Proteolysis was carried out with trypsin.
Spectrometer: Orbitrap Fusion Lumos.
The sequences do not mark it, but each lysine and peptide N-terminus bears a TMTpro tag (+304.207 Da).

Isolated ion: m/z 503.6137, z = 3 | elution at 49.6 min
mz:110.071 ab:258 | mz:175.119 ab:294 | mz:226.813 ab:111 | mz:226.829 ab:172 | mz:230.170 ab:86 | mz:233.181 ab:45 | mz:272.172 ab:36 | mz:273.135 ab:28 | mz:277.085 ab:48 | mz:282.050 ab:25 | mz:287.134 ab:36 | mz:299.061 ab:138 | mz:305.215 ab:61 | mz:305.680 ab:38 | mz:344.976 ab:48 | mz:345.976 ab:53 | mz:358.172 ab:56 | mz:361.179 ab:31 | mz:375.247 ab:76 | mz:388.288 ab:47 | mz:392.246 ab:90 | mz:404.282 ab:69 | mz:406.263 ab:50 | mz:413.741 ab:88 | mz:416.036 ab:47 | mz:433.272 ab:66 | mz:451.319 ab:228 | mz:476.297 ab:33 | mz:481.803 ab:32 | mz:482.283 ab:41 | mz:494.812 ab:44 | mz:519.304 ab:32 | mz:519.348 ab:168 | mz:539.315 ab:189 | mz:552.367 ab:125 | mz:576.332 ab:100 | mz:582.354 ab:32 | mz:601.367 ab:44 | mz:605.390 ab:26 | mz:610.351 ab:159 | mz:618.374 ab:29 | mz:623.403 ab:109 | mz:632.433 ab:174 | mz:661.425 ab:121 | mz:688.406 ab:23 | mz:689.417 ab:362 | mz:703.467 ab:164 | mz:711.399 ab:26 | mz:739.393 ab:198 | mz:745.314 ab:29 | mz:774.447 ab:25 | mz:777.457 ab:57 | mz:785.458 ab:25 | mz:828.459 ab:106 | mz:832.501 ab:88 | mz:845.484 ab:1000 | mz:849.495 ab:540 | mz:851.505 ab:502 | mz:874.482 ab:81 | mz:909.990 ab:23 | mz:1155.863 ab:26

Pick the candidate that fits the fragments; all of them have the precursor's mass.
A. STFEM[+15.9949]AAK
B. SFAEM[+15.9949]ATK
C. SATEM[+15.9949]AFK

Candidate B. The matched b and y ions number 2 for A, 7 for B and 2 for C.

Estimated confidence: 99%
Peaks accounted for:
tag ion: 305.22
b1: 392.25
y1: 451.32
parent-CH4SO^3+: 482.28
b2: 539.32
y2: 552.37
a3: 582.35
y3-H2O: 605.39
b3: 610.35
y3: 623.40
a4: 711.40
b4: 739.39